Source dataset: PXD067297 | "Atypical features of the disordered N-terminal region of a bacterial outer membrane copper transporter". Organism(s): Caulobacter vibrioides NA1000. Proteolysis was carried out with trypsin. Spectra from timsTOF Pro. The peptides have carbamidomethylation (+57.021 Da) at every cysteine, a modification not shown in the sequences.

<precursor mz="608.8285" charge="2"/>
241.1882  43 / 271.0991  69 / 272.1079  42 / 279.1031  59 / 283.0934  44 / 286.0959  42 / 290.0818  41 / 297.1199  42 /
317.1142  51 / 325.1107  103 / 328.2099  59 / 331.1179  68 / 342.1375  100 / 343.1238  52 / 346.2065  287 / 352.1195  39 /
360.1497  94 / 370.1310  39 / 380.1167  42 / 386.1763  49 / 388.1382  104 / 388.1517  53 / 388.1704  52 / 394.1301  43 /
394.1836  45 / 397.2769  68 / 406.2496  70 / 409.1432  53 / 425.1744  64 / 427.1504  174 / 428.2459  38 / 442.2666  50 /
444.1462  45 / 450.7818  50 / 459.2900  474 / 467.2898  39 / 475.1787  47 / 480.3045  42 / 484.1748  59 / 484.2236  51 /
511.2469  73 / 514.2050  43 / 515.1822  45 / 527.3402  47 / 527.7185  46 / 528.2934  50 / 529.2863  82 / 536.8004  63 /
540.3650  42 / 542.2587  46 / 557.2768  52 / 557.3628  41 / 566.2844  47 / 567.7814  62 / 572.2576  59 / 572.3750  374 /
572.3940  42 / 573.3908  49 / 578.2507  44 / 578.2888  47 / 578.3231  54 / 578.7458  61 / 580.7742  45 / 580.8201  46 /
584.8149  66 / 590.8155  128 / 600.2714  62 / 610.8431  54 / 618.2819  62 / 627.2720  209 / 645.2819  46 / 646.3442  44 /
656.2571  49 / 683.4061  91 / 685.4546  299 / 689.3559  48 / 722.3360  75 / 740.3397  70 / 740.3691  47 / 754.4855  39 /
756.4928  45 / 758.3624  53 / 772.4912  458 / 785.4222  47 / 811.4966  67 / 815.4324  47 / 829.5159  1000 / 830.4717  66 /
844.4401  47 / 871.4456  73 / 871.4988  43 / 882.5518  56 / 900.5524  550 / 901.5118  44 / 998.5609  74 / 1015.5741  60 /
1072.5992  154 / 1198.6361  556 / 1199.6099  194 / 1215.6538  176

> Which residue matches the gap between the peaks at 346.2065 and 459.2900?
The gap equals 113.0835 and corresponds to leucine or isoleucine (L/I), which has a residue mass of 113.0841.

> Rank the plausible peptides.
GSGDAGSLLLGAAK
Confidence: 0.99

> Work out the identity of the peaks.
b4 (317.1142), y4 (346.2065), a5 (360.1497), b5-H2O (370.1310), b5 (388.1517), internal-LLLG (397.2769), y9-H2O++ (406.2496), b6-H2O (427.1504), y5-NH3 (442.2666), y10++ (450.7818), y5 (459.2900), y12-NH3++ (528.2934), y12++ (536.8004), y6 (572.3750), b8-H2O (627.2720), b8 (645.2819), y7 (685.4546), b9-H2O (740.3691), y8-H2O (754.4855), b9 (758.3624), y8 (772.4912), y9-H2O (811.4966), y9 (829.5159), b10 (871.4456), y10-H2O (882.5518), y10 (900.5524), y11-NH3 (998.5609), y11 (1015.5741), y12 (1072.5992)

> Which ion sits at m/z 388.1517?
Ion b5 is the peak at m/z 388.1517: the first 5 residues (GSGDA), charge 1+.

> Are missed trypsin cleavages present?
It has none.